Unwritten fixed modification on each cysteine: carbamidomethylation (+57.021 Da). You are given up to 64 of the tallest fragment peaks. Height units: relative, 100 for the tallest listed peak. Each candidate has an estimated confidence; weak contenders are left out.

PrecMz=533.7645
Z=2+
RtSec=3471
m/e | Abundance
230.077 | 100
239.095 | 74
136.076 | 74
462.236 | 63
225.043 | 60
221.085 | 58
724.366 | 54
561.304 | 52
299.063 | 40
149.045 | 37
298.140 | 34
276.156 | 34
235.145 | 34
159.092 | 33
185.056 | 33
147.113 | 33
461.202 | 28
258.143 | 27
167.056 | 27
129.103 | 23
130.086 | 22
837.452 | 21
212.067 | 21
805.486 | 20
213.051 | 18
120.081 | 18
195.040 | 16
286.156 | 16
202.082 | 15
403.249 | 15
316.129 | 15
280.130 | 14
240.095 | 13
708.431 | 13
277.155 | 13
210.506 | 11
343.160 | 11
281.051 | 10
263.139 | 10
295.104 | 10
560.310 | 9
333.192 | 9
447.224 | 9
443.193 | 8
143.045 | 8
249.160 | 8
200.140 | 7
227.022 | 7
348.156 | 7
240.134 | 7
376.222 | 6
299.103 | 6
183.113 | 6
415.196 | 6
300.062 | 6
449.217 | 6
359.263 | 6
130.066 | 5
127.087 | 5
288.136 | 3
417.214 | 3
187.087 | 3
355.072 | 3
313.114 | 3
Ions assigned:
m/z 230.077: b(2)
m/z 136.076: immonium Y
m/z 462.236: y(3)
m/z 724.366: y(5)
m/z 561.304: y(4)
m/z 276.156: y(2)
m/z 159.092: immonium W
m/z 147.113: y(1)
m/z 258.143: y(2)-H2O
m/z 129.103: y(1)-H2O
m/z 130.086: y(1)-NH3
m/z 837.452: y(6)
m/z 212.067: b(2)-H2O
m/z 213.051: b(2)-NH3
m/z 286.156: VW internal
m/z 202.082: a(2)
m/z 316.129: WE internal
m/z 277.155: LY internal
m/z 343.160: b(3)
m/z 249.160: LY-CO internal
m/z 376.222: LYV internal
m/z 415.196: VWE internal
m/z 449.217: YVW internal
m/z 288.136: WE-CO internal
Candidate: DNLYVWEK (prob. 0.99)
Formula: C50H71N11O15
Calculated monoisotopic mass: 1065.5131 Da
Precursor error: +1.3 ppm
Cleavages seen: 6 of 7
From protein: Molybdopterin molybdenumtransferase (CD630_20690, Q188D6)
Residues: 51-58
Taxon: Clostridioides difficile
Further peaks fit a co-eluting peptide: VYPSYVLVK/2 at m/z 534.31, with b(2) 263.139, y(3) 359.263, b(4) 447.224, y(6) 708.431, y(7) 805.486

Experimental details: The sample comes from Clostridioides difficile 630. Sample conditions: strain: 630; material: spores; extract: total spore proteins, urea 8 M. Peptides were produced with trypsin as the protease. Setup: Q Exactive HF, HCD.